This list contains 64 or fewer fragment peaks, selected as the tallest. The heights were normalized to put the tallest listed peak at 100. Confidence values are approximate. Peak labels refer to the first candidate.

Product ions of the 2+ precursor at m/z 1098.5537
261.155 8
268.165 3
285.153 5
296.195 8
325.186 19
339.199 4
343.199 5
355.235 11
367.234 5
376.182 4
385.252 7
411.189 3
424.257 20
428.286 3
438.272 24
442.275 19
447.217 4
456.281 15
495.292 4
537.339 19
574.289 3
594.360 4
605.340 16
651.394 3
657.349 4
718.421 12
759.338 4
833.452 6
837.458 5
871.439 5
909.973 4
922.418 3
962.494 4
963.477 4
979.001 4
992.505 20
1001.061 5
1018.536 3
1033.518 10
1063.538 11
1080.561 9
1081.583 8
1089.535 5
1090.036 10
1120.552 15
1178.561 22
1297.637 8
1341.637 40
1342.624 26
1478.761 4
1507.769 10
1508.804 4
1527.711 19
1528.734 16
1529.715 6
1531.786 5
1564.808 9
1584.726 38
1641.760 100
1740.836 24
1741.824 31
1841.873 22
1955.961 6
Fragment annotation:
268.165 internal GPL
355.235 b4
385.252 y3
428.286 a5
438.272 b5-H2O
442.275 y4
456.281 b5
537.339 b6-H2O
594.360 b7-H2O
605.340 y5
651.394 b8-H2O
718.421 y6
833.452 y7
837.458 b9-H2O
962.494 y8
1018.536 b10
1063.538 y9
1089.535 prec-H2O++
1090.036 prec-NH3++
1178.561 y10
1341.637 y11
1527.711 y12
1584.726 y13
1641.760 y14
1740.836 y15
1841.873 y16
Proposed sequence: AAVLTVGGWYDTEDLYGPLR
How sure: secure
Modifications: none
Elemental formula: C101H150N24O31
Precursor error: +1.3 ppm
Explained intensity: 59%
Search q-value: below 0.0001
Protein's organism: Myxococcus xanthus
Precursor neutral mass: 2195.093 Da
Order not fixed by the main ion series: A1-L4, P18-R20

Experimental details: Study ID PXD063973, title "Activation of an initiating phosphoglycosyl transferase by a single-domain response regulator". Origin (species): Myxococcus xanthus DK 1622. The study asks how the phosphorylated single-domain response regulator EpsW activates exopolysaccharide biosynthesis in Myxococcus xanthus. It compares whole-cell proteomes of an epsW deletion mutant and wild type, and uses MiniTurbo proximity labelling (mTurbo-EpsW versus an sfGFP-mTurbo control) in wild type, difE and difD difG mutant backgrounds to find EpsW interaction partners. Proteolytic enzyme: trypsin. The instrument in this experiment was Orbitrap Exploris 480; ions were fragmented by HCD.